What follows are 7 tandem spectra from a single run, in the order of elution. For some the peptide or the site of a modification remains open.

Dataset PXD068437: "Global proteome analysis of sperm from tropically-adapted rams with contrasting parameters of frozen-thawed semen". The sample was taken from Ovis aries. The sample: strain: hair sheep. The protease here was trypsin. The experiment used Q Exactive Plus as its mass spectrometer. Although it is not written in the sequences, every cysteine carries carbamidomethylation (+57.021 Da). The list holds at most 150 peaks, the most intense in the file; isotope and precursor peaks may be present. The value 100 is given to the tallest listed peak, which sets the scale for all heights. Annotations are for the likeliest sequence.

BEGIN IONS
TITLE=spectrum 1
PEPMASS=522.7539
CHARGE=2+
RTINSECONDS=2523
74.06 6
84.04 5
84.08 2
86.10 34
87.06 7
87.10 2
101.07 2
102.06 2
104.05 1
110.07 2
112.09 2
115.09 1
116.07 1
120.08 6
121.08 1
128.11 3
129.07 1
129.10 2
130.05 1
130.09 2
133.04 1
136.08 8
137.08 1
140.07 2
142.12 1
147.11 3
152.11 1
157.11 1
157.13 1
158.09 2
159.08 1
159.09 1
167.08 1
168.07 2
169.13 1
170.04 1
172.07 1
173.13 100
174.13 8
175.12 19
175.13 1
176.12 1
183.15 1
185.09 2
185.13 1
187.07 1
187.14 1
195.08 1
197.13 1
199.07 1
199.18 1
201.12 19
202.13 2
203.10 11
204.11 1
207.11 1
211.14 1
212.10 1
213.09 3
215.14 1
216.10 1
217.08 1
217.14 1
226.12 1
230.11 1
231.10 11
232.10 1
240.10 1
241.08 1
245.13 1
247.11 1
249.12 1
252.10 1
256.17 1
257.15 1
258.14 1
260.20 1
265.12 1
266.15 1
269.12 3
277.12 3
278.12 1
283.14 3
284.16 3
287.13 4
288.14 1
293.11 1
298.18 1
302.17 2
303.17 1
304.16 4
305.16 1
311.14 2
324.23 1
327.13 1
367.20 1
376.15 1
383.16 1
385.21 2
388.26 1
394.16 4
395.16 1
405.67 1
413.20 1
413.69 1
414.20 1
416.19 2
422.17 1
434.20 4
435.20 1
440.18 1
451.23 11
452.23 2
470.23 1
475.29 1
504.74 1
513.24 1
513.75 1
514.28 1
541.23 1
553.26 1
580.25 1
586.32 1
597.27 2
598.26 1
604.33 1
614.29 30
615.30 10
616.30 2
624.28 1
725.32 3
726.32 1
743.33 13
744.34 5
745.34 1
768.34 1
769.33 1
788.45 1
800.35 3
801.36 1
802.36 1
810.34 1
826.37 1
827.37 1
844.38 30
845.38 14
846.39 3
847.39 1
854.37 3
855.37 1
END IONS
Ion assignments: 175.12 y1, 304.16 y2, 451.23 y3, 614.29 y4, 743.33 y5, 844.38 y6, 201.12 b2, 302.17 b3, 157.11 y1-H2O, 158.09 y1-NH3, 287.13 y2-NH3, 434.20 y3-NH3, 597.27 y4-NH3, 725.32 y5-H2O, 826.37 y6-H2O, 413.69 y6-H2O²⁺, 470.23 y7-H2O²⁺, 284.16 b3-H2O, 413.20 b4-H2O, 173.13 a2, 513.75 parent-H2O²⁺, 187.14 internal-LT-CO, 197.13 internal-LT-H2O, 203.10 internal-TE-CO, 213.09 internal-TE-H2O, 215.14 internal-LT, 231.10 internal-TE, 249.12 internal-FE-CO, 265.12 internal-EY-CO, 277.12 internal-FE, 283.14 internal-YF-CO, 293.11 internal-EY, 311.14 internal-YF, 376.15 internal-TEY-H2O, 394.16 internal-TEY, 422.17 internal-EYF-H2O, 440.18 internal-EYF, 541.23 internal-TEYF, 74.06 imm. T, 84.04 imm. E-H2O, 86.10 imm. L/I, 102.06 imm. E, 112.09 imm. R-NH3, 120.08 imm. F, 136.08 imm. Y, 87.10 imm. L/I 13C, 121.08 imm. F 13C, 137.08 imm. Y 13C, 174.13 a2 13C, 176.12 y1 13C, 202.13 b2 13C, 204.11 internal-TE-CO 13C, 232.10 internal-TE 13C, 278.12 internal-FE 13C, 288.14 y2-NH3 13C, 303.17 b3 13C, 305.16 y2 13C, 395.16 internal-TEY 13C, 435.20 y3-NH3 13C, 452.23 y3 13C, 598.26 y4-NH3 13C, 615.30 y4 13C, 616.30 y4 13C2, 726.32 y5-H2O 13C, 744.34 y5 13C, 745.34 y5 13C2, 845.38 y6 13C, 846.39 y6 13C2, 847.39 y6 13C3
Leading candidate: SLTEYFER
Confidence in the match: confident

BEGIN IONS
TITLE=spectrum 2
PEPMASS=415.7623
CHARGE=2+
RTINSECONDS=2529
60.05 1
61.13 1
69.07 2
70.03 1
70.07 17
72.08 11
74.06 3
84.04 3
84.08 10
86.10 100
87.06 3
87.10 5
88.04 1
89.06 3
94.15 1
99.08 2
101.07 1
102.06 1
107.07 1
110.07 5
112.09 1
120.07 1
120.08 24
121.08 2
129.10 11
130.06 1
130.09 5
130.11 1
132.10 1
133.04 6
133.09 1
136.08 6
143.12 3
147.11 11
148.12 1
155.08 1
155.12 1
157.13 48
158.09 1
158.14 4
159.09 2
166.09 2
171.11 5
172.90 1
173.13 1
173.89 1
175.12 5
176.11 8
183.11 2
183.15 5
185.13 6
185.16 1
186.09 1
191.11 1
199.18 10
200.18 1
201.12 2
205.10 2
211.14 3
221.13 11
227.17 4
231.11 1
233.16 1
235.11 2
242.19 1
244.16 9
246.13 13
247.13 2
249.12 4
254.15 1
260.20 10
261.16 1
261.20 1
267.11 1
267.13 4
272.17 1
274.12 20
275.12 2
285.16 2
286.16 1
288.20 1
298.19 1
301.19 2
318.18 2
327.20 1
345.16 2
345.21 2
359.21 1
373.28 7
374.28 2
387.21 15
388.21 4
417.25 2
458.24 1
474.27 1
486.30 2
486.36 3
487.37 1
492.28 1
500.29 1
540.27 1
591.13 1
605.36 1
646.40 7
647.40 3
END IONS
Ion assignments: 147.11 y1, 260.20 y2, 373.28 y3, 486.36 y4, 646.40 y5, 185.13 b2, 345.16 b3, 458.24 b4, 129.10 y1-H2O, 130.09 y1-NH3, 242.19 y2-H2O, 157.13 a2, 199.18 internal-IL-CO, 227.17 internal-IL, 246.13 internal-IC-CO, 274.12 internal-IC, 387.21 internal-ICI, 500.29 internal-ICIL, 84.08 imm. K-NH3, 86.10 imm. L/I, 133.04 imm. C(cam), 87.10 imm. L/I 13C, 130.11 y1-H2O 13C, 148.12 y1 13C, 158.14 a2 13C, 200.18 internal-IL-CO 13C, 247.13 internal-IC-CO 13C, 261.20 y2 13C, 275.12 internal-IC 13C, 374.28 y3 13C, 388.21 internal-ICI 13C, 487.37 y4 13C, 647.40 y5 13C
Leading candidate: AICILLK
Confidence in the match: likely

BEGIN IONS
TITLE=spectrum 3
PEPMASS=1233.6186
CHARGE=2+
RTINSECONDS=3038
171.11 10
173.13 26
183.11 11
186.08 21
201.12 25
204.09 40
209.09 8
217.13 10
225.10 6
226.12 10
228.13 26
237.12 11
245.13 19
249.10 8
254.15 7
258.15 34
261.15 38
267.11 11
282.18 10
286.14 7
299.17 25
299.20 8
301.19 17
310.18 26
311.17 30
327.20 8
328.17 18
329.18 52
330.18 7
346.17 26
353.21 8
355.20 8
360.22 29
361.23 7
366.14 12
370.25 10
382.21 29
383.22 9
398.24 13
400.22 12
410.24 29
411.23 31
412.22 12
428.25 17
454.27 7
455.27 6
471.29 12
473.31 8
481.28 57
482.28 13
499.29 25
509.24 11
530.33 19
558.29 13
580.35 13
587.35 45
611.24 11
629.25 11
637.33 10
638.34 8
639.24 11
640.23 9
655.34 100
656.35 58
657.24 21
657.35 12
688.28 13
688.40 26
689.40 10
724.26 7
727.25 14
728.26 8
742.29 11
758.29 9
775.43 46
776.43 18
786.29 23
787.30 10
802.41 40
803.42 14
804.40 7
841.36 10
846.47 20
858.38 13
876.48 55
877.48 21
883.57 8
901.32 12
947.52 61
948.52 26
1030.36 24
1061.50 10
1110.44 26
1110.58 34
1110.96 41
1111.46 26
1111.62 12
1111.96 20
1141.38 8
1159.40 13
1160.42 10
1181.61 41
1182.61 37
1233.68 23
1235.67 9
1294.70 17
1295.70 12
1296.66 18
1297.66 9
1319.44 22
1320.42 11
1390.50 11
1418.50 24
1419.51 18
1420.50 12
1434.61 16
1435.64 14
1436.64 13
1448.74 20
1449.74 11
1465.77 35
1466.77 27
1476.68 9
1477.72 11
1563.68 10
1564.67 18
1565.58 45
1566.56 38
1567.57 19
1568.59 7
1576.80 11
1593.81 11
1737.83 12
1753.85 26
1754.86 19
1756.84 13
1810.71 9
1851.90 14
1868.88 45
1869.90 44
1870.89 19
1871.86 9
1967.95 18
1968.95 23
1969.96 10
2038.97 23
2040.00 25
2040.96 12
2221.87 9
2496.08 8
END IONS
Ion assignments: 261.15 y2, 360.22 y3, 473.31 y4, 530.33 y5, 587.35 y6, 688.40 y7, 775.43 y8, 876.48 y9, 947.52 y10, 1110.58 y11, 1181.61 y12, 1294.70 y13, 1465.77 y15, 1593.81 y16, 1753.85 y17, 1868.88 y18, 1967.95 y19, 2038.97 y20, 201.12 b2, 258.15 b3, 329.18 b4, 428.25 b5, 499.29 b6, 1448.74 y15-NH3, 1576.80 y16-NH3, 183.11 b2-H2O, 311.17 b4-H2O, 410.24 b5-H2O, 481.28 b6-H2O, 580.35 b7-H2O, 173.13 a2, 301.19 a4, 471.29 a6, 171.11 internal-AV, 228.13 internal-NL, 286.14 internal-AVD, 299.17 internal-NLA, 327.20 internal-IVN, 330.18 b4 13C, 361.23 y3 13C, 482.28 b6-H2O 13C, 689.40 y7 13C, 776.43 y8 13C, 877.48 y9 13C, 948.52 y10 13C, 1182.61 y12 13C, 1295.70 y13 13C, 1449.74 y15-NH3 13C, 1466.77 y15 13C, 1754.86 y17 13C, 1869.90 y18 13C, 1870.89 y18 13C2, 1968.95 y19 13C, 1969.96 y19 13C2
Leading candidate: TVGAVAVDCQGNLAYATSTGGIVNK
Confidence in the match: confident

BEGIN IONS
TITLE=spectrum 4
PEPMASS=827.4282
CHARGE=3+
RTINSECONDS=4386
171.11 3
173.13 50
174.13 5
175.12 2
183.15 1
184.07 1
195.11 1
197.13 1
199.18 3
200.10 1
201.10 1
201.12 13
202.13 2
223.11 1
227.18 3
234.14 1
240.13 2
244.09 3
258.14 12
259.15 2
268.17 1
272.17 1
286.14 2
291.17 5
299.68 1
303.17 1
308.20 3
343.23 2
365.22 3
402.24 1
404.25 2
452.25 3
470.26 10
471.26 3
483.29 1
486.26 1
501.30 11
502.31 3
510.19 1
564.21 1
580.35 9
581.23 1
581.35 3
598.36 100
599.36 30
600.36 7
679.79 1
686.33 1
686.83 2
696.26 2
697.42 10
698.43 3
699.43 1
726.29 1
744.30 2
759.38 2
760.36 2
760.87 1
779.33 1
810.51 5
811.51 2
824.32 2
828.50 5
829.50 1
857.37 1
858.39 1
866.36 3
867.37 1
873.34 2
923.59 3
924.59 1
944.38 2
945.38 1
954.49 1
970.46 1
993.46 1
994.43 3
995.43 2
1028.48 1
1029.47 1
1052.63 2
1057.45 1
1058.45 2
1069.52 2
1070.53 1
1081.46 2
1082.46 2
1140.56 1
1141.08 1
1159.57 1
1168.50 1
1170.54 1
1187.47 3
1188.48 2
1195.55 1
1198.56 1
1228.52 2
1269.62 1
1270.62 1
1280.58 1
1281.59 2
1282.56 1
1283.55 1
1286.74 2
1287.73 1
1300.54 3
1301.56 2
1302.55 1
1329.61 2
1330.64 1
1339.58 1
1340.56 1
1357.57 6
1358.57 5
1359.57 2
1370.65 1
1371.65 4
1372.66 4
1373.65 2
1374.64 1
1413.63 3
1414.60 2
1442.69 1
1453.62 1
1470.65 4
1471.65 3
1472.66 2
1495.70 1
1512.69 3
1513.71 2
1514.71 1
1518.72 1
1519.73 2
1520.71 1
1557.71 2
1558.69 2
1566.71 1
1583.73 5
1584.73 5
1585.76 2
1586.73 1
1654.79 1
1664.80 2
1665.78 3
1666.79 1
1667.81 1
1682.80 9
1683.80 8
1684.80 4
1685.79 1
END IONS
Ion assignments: 234.14 y2, 291.17 y3, 404.25 y4, 501.30 y5, 598.36 y6, 299.68 y6²⁺, 697.42 y7, 810.51 y8, 923.59 y9, 1052.63 y10, 1286.74 y12, 201.12 b2, 258.14 b3, 486.26 b5, 483.29 y5-H2O, 580.35 y6-H2O, 240.13 b3-H2O, 173.13 a2, 171.11 internal-GL, 195.11 internal-PP, 197.13 internal-VP, 199.18 internal-IL-CO, 200.10 internal-QA, 227.18 internal-IL, 244.09 internal-DQ, 268.17 internal-PLG, 286.14 internal-GLD, 308.20 internal-PPL, 365.22 internal-PPLG, 452.25 internal-PPLGS, 510.19 internal-EN(+0.98)HQ, 174.13 a2 13C, 202.13 b2 13C, 259.15 b3 13C, 502.31 y5 13C, 581.35 y6-H2O 13C, 599.36 y6 13C, 600.36 y6 13C2, 698.43 y7 13C, 699.43 y7 13C2, 811.51 y8 13C, 924.59 y9 13C, 1287.73 y12 13C
Leading candidate: TVGLDQAEN(+0.98)HQSFEILVPPLGSK
Confidence in the match: possible
Not ruled out: TVGLDQ(+0.98)AENHQSFEILVPPLGSK (unlikely); TVGLDQAENHQ(+0.98)SFEILVPPLGSK (unlikely)

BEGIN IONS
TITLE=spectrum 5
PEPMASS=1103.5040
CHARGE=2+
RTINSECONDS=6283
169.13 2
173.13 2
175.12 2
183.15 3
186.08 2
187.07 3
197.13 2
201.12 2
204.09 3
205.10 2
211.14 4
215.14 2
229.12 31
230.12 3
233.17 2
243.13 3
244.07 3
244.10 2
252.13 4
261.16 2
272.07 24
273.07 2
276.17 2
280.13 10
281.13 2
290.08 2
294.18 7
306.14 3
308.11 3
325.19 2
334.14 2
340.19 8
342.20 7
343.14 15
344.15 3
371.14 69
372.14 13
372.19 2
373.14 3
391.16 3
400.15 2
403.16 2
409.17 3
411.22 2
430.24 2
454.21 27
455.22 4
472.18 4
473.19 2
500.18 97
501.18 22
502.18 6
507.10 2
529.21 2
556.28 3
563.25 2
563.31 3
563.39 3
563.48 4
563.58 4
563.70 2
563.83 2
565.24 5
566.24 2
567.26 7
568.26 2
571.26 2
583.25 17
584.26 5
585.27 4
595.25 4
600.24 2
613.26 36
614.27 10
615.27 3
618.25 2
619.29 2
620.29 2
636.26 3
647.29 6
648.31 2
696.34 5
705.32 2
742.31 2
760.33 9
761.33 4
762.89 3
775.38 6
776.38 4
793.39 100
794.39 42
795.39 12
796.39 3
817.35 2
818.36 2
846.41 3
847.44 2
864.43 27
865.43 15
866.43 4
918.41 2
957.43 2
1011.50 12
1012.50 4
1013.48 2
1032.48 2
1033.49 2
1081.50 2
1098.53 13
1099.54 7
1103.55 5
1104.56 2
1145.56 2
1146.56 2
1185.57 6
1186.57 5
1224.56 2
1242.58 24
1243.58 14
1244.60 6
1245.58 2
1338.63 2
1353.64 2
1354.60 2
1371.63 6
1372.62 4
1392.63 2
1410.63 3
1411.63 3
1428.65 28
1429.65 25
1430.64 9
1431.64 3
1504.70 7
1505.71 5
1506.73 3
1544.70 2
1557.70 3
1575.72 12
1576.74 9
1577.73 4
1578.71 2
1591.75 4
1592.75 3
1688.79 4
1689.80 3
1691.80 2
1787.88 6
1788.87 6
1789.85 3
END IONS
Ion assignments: 294.18 y2, 454.21 y3, 583.25 y4, 696.34 y5, 793.39 y6, 864.43 y7, 1011.50 y8, 1098.53 y9, 1185.57 y10, 1242.58 y11, 1371.63 y12, 1428.65 y13, 1575.72 y14, 1688.79 y15, 290.08 b2, 276.17 y2-H2O, 565.24 y4-H2O, 775.38 y6-H2O, 846.41 y7-H2O, 1081.50 y9-NH3, 1224.56 y11-H2O, 1354.60 y12-NH3, 1410.63 y13-H2O, 1557.70 y14-H2O, 272.07 b2-H2O, 371.14 b3-H2O, 500.18 b4-H2O, 613.26 b5-H2O, 760.33 b6-H2O, 817.35 b7-H2O, 183.15 internal-PL-CO, 187.07 internal-GE, 201.12 internal-VE-CO, 205.10 internal-FG, 211.14 internal-PL, 215.14 internal-EL-CO, 229.12 internal-VE, 233.17 internal-LF-CO, 243.13 internal-EL, 244.10 internal-GEG, 261.16 internal-LF, 308.11 internal-CF, 334.14 internal-FGE, 340.19 internal-PLE, 342.20 internal-VEL, 391.16 internal-FGEG, 403.16 internal-LEC, 411.22 internal-APLE, 647.29 internal-PLECF, 230.12 internal-VE 13C, 273.07 b2-H2O 13C, 372.14 b3-H2O 13C, 455.22 y3 13C, 501.18 b4-H2O 13C, 502.18 b4-H2O 13C2, 566.24 y4-H2O 13C, 584.26 y4 13C, 614.27 b5-H2O 13C, 615.27 b5-H2O 13C2, 761.33 b6-H2O 13C, 776.38 y6-H2O 13C, 794.39 y6 13C, 795.39 y6 13C2, 796.39 y6 13C3, 818.36 b7-H2O 13C, 865.43 y7 13C, 866.43 y7 13C2, 1012.50 y8 13C, 1186.57 y10 13C, 1243.58 y11 13C, 1411.63 y13-H2O 13C, 1429.65 y13 13C, 1430.64 y13 13C2, 1431.64 y13 13C3, 1689.80 y15 13C
Leading candidate: Q(+0.98)CVELFGEGSSFAPLECFK
Confidence in the match: possible
Not ruled out: QCVELFGEGSSFAPLECFK isolated at M+1 (unlikely)

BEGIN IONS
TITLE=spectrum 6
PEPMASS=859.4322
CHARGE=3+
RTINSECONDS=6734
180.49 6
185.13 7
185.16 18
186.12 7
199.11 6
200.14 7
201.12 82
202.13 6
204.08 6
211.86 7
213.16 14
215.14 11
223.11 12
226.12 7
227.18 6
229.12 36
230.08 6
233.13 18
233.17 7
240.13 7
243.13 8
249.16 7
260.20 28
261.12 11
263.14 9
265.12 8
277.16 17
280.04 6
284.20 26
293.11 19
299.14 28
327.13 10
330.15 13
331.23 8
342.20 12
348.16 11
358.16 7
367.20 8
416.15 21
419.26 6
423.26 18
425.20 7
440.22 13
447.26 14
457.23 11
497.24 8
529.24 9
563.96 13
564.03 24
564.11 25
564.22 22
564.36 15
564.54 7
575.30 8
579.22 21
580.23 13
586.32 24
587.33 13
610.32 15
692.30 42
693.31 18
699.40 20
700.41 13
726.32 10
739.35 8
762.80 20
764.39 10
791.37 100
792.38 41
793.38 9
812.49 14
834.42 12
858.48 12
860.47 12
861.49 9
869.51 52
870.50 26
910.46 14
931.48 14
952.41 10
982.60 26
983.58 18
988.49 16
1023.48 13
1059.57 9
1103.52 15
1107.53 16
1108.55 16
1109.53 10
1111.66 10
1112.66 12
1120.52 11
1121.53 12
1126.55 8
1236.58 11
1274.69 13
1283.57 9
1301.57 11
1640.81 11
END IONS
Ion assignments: 260.20 y2, 423.26 y3, 586.32 y4, 699.40 y5, 812.49 y6, 869.51 y7, 982.60 y8, 1274.69 y10, 416.15 b3, 579.22 b4, 692.30 b5, 791.37 b6, 1120.52 b9-H2O, 1283.57 b10-H2O, 284.20 internal-LGI, 330.15 internal-PYS-H2O, 348.16 internal-PYS, 440.22 internal-LYY, 447.26 internal-GILY, 529.24 internal-DHYL, 580.23 b4 13C, 587.33 y4 13C, 693.31 b5 13C, 700.41 y5 13C, 792.38 b6 13C, 793.38 b6 13C2, 1121.53 b9-H2O 13C
Leading candidate: YDHYLVPYSYYELGILYYLK isolated at M+1
Confidence in the match: confident

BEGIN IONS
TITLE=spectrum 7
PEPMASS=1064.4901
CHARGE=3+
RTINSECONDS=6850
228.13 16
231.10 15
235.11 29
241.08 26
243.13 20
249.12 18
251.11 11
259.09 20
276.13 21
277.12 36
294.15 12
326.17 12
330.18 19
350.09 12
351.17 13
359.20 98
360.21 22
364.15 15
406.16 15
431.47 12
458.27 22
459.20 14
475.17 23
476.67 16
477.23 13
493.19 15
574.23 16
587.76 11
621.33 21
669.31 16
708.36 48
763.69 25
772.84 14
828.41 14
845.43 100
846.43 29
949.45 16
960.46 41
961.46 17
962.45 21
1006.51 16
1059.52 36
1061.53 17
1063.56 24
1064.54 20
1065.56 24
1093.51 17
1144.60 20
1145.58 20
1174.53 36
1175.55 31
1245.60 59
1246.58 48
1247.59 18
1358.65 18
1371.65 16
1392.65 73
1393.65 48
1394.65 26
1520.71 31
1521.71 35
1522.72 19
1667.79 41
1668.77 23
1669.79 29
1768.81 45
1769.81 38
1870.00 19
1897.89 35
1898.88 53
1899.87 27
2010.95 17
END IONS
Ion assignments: 359.20 y3, 458.27 y4, 621.33 y5, 708.36 y6, 845.43 y7, 960.46 y8, 1059.52 y9, 1174.53 y10, 1245.60 y11, 1392.65 y12, 1520.71 y13, 1667.79 y14, 1768.81 y15, 1897.89 y16, 949.45 y16²⁺, 2010.95 y17, 477.23 b4, 828.41 y7-NH3, 330.18 b3-H2O, 231.10 internal-ET, 235.11 internal-SF, 241.08 internal-EE-H2O, 243.13 internal-IE, 249.12 internal-TF, 259.09 internal-EE, 276.13 internal-FQ, 277.12 internal-FE, 364.15 internal-SFE, 406.16 internal-FEE, 475.17 internal-TEED, 493.19 internal-SFEE, 360.21 y3 13C, 846.43 y7 13C, 961.46 y8 13C, 1175.55 y10 13C, 1393.65 y12 13C, 1394.65 y12 13C2, 1521.71 y13 13C, 1522.72 y13 13C2, 1769.81 y15 13C, 1898.88 y16 13C
Leading candidate: ISFEETEEDVIETFQFADVDHSYVPSR isolated at M+2
Confidence in the match: confident